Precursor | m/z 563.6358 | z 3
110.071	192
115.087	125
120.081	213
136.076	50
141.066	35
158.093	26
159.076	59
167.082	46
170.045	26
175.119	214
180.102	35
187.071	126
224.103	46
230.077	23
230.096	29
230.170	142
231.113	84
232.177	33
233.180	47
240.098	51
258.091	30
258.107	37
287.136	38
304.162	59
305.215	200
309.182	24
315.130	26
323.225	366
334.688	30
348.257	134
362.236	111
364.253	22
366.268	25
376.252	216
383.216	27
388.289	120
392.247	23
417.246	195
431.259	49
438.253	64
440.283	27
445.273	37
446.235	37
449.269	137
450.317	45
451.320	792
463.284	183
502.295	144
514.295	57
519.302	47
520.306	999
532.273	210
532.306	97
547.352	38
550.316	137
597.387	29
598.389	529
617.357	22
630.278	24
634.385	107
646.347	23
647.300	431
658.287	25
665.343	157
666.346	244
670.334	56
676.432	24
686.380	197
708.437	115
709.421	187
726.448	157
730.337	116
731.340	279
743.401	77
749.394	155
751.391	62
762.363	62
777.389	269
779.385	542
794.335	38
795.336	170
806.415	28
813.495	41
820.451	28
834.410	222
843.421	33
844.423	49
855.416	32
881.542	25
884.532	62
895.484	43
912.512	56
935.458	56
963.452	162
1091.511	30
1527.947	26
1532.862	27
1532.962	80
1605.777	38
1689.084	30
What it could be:
#1 (tmtpro)-ASGPC(cam)GEQFK(tmtpro)	high, 99%
Modifications: a TMTpro tag on the N-terminus, carbamidomethylation on C5 and a TMTpro tag on K10
Precursor mass error: +0.4 ppm
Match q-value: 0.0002
Measured neutral mass: 1687.886 Da
Residues the ladder does not order: none
Peak labels:
* 120.081 = imm F
* 305.215 = intact tag
* 315.130 = internal GEQ
* 348.257 = a1
* 376.252 = b1
* 445.273 = b2-H2O
* 451.320 = y1
* 463.284 = b2
* 502.295 = b3-H2O
* 520.306 = b3
* 598.389 = y2
* 617.357 = b4
* 708.437 = y3-H2O
* 709.421 = y3-NH3
* 726.448 = y3
* 749.394 = a5
* 777.389 = b5
* 806.415 = a6
* 834.410 = b6
* 895.484 = y5-NH3
* 912.512 = y5
* 935.458 = a7
* 963.452 = b7
* 1091.511 = b8

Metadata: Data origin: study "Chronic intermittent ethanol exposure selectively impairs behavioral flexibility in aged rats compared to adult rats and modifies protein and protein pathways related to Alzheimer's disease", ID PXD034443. Sample origin: Rattus norvegicus. Sample details: material: hippocampus; time: young adult (8 weeks old at start); tmt mix: ethanol gavage and water gavage rats; fraction: 1. For digestion, trypsin was used. Instrument for these spectra: Q Exactive HF.